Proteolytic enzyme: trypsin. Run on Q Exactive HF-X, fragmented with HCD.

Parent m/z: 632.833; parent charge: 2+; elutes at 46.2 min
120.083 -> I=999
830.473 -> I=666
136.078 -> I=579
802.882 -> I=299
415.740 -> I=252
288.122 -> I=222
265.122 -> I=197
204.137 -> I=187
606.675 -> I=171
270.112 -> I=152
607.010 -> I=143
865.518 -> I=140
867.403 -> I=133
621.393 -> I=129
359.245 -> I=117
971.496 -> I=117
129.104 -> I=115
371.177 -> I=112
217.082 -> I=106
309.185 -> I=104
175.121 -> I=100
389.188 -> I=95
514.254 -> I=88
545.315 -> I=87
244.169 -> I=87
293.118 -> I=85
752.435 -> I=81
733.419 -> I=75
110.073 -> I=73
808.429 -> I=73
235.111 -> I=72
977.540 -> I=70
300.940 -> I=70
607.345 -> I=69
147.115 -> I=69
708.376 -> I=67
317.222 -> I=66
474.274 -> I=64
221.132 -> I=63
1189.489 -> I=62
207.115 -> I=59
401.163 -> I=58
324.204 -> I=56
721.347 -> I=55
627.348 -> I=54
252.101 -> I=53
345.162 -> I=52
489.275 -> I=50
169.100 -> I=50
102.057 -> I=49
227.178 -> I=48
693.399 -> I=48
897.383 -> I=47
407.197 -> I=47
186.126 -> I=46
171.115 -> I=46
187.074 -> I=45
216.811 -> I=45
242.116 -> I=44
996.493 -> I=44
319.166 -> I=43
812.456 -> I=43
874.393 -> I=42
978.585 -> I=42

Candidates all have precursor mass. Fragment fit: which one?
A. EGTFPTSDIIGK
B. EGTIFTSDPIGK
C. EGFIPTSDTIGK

A. The number of matched b and y ions is 10 for A, 7 for B and 4 for C.

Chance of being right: 0.99
Fragment matches:
102.06,a(1)
120.08,imm(F)
129.10,y(1)-H2O
147.12,y(1)
186.13,y(2)-H2O
187.07,b(2)
204.14,y(2)
270.11,b(3)-H2O
288.12,b(3)
317.22,y(3)
415.74,y(8)++
489.28,y(9)++
514.25,internal PTSDI
733.42,y(7)
812.46,y(8)-H2O
830.47,y(8)
977.54,y(9)
Probably co-isolated: YEYFRADEDYADIAR (3+, m/z 632.96): y(1) 175.12, b(2) 293.12, y(3) 359.25, y(4) 474.27, y(5) 545.32, y(6) 708.38, b(9) 1189.49